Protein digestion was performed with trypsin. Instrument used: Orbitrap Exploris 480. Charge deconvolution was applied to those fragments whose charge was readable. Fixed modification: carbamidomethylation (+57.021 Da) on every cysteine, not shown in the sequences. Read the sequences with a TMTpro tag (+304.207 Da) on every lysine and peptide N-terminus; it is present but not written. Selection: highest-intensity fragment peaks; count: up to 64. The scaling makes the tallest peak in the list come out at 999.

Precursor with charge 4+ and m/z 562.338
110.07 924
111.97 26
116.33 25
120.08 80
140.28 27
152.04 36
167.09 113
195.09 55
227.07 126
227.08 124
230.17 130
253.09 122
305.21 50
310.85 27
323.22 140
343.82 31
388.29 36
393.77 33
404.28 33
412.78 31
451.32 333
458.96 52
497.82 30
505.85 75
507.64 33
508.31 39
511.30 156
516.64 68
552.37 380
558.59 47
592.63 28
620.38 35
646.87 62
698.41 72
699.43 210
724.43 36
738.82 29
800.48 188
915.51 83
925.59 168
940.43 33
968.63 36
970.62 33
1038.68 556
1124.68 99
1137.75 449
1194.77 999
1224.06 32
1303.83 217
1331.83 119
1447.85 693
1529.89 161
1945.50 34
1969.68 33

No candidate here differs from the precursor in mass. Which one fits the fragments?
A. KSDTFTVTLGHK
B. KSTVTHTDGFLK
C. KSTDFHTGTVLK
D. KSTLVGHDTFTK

D = KSTLVGHDTFTK. Matching b and y ions: 2 for A, 3 for B, 3 for C and 12 for D.

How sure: high
Interpreted peaks: y_1 +K 451.32; y_2 +T 552.37; y_3 +F 699.43; y_4 +T 800.48; y_5 +D 915.51; b_2^2+ +KS 412.78; b_3 +T 925.59; b_4 +L 1038.68; b_5 +V 1137.75; b_6 +G 1194.77; b_7 +H 1331.83; b_9^3+ +DT 516.64; b_9-H2O 1529.89; a_7 1303.83; int(GH-CO) 167.09; int(GH) 195.09; int(HD) 253.09; Imm-H 110.07; Imm-F 120.08; whole tag 305.21